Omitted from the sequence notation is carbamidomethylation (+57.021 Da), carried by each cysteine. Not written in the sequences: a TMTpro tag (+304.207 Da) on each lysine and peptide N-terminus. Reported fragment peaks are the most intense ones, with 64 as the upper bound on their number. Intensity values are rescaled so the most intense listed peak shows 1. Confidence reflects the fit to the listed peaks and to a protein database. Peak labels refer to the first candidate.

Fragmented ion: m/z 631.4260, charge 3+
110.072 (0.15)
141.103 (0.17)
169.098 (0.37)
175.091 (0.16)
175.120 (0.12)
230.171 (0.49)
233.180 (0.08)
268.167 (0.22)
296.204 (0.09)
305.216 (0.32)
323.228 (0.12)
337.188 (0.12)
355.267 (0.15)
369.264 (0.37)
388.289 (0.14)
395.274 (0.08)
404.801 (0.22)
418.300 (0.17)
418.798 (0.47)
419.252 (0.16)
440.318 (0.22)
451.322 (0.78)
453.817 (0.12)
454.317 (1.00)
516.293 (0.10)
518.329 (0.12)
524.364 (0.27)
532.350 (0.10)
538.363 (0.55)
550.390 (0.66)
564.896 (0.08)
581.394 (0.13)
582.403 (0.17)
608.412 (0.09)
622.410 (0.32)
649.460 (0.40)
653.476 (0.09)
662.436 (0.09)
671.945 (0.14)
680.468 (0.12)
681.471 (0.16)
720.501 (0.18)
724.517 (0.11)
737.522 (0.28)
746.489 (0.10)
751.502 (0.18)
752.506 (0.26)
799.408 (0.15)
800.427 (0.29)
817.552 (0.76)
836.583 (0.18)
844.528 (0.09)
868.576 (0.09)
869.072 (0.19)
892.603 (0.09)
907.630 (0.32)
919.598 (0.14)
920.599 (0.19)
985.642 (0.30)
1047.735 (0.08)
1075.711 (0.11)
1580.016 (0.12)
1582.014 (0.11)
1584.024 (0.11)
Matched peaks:
  451.322 y1 +K
  550.390 y2 +V
  649.460 y3 +V
  720.501 y4 +A
  817.552 y5 +P
  985.642 y7 +PA
  737.522 b1 +K
  369.264 b1++
  836.583 b2 +V
  418.798 b2++
  907.630 b3 +A
  454.317 b3++
  1075.711 b5 +PA
  538.363 b5++
  622.410 b7++ +PA
  671.945 b8++ +V
  141.103 internal AP-CO
  169.098 internal AP
  268.167 internal VAP
  337.188 internal APAP
  305.216 cleaved tag
What it could be: {"KVAPAPAVVK": 0.99}
Modified residues: only the fixed ones
Cleavages seen: 8 of 9
Observed mass: 1891.256 Da

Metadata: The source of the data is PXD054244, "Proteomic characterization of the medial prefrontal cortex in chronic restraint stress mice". The sample was sourced from Mus musculus. Sample conditions: material: medial prefrontal cortex. Protease: trypsin. Which instrument? Orbitrap Fusion Lumos.